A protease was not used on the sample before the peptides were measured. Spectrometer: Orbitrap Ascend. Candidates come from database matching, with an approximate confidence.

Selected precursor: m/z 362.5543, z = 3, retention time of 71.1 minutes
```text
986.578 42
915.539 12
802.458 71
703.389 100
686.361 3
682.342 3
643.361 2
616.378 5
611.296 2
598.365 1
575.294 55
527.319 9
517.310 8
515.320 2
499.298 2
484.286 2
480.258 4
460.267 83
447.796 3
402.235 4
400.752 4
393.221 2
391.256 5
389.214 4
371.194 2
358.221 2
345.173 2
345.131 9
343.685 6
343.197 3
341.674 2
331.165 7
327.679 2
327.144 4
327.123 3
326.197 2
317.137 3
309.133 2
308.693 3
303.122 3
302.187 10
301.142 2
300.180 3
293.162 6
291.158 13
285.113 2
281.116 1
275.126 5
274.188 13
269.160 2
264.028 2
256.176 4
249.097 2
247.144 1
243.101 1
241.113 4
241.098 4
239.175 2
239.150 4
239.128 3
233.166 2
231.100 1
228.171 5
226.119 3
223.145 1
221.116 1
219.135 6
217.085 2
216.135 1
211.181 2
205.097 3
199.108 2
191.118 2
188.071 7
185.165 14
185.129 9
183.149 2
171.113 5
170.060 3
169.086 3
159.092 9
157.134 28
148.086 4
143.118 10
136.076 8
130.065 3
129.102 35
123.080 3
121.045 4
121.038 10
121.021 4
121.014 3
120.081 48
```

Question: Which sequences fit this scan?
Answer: VALVKDVRW
Estimated probability: 99%

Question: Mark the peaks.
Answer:
205.097	y1
460.267	y3
575.294	y4
703.389	y5
802.458	y6
915.539	y7
986.578	y8
171.113	b2
686.361	y5-17
343.685	y5-17^2+
393.221	y6-17^2+
143.118	a2
157.134	int(AL-28)
185.129	int(AL)
228.171	int(VK)
256.176	int(VR)
343.197	int(VKD)
499.298	int(KDVR)
159.092	W immonium

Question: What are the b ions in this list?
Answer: b2.

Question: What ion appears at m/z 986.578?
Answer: Ion y8 is the peak at m/z 986.578: the last 8 residues (ALVKDVRW), charge 1+.